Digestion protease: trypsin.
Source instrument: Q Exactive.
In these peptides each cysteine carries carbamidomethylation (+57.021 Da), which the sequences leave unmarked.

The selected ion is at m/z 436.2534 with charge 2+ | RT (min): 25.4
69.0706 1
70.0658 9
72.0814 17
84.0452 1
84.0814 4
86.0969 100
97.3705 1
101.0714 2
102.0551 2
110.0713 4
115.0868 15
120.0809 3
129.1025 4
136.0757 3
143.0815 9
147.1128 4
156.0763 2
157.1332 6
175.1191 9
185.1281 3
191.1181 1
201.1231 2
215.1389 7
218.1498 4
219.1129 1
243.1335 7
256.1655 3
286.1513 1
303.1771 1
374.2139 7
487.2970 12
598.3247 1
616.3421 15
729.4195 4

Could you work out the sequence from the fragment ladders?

The precursor ion at m/z 436.2534 carries charge 2+, so its neutral mass is 870.492 Da.

Reading the y ions from the C-terminus, with water plus a proton (19.018) as the start:
y1 175.1191: +156.1013 = R
y2 303.1771: +128.0580 = Q
y3 374.2139: +71.0368 = A
y4 487.2970: +113.0831 = L/I
y5 616.3421: +129.0451 = E
y6 729.4195: +113.0774 = L/I
Subtracting the last y ion from MH+: 142.08 = a gap consistent with A + A

b series, N-terminal residue first, counted from a proton (1.007):
b2 143.0815: +142.0742 = a gap consistent with A + A
b3 256.1655: +113.0840 = L/I

The steps fix [142.0742 Da]LELAQR, where a mass stands for residues that they leave open. I and L are not distinguished.

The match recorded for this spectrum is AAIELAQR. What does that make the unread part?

Gap 142.0742 -> AA (142.074)
The peptide's calculated mass is 870.492 Da.

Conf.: 99%
Ions assigned: {"y1": 175.1191, "y2": 303.1771, "y3": 374.2139, "y4": 487.2970, "y5": 616.3421, "y6": 729.4195, "b2": 143.0815, "b3": 256.1655, "y2-NH3": 286.1513, "y5-H2O": 598.3247, "a2": 115.0868, "internal-AI-CO": 157.1332, "internal-AI": 185.1281, "internal-IE-CO": 215.1389, "internal-IE": 243.1335, "E-H2O immonium": 84.0452, "L/I immonium": 86.0969, "Q immonium": 101.0714, "E immonium": 102.0551}